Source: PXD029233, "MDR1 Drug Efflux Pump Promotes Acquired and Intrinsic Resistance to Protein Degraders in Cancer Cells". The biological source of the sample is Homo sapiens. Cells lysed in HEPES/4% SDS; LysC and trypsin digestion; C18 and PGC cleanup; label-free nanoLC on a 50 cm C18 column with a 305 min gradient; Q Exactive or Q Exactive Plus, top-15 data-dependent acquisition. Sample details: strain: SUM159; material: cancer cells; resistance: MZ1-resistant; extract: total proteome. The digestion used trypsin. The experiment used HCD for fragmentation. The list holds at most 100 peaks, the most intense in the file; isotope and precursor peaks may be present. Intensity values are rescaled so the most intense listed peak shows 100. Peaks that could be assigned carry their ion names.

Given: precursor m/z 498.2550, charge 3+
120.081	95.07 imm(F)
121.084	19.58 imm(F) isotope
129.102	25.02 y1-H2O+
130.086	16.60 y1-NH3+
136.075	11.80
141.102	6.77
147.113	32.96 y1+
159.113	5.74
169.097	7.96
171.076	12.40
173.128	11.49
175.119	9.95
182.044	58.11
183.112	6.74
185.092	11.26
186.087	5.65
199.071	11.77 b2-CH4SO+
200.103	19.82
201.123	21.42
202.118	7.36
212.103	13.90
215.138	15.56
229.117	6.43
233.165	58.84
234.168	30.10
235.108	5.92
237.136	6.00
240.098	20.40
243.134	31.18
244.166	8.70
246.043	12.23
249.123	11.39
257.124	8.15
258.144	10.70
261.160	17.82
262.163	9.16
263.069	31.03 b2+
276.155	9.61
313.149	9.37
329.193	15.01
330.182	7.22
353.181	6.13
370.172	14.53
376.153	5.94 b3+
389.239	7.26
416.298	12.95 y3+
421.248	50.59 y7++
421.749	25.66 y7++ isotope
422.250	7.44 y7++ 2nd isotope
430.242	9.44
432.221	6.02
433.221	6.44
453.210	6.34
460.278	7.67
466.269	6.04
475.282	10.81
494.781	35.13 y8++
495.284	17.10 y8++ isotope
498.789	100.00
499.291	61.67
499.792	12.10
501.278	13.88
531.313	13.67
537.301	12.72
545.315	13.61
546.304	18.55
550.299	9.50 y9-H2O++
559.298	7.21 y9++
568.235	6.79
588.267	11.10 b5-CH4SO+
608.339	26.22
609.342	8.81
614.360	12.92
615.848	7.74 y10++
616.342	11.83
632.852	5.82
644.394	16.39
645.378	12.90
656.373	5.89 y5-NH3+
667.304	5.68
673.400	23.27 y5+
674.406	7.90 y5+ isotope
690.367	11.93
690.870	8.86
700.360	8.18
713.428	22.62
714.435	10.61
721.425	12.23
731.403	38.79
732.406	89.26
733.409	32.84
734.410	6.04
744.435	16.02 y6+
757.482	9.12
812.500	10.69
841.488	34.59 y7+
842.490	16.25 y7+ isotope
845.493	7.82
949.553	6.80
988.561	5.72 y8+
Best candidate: DM(+15.99)LEFPAQELRK 99%
PTMs: oxidation on M2
Error: +2.7 ppm
Stretches of unproven order: D1-M2, Q8-E9, L10-R11
Probable second peptide in the scan: LDDTVHVVIATPGR, 3+, precursor 498.28. Ions: y1+ 175.119, b2+ 229.117, y3+ 329.193, y4+ 430.242, y5+ 501.278, y6+ 614.360, y7+ 713.428, y8+ 812.500, y9+ 949.553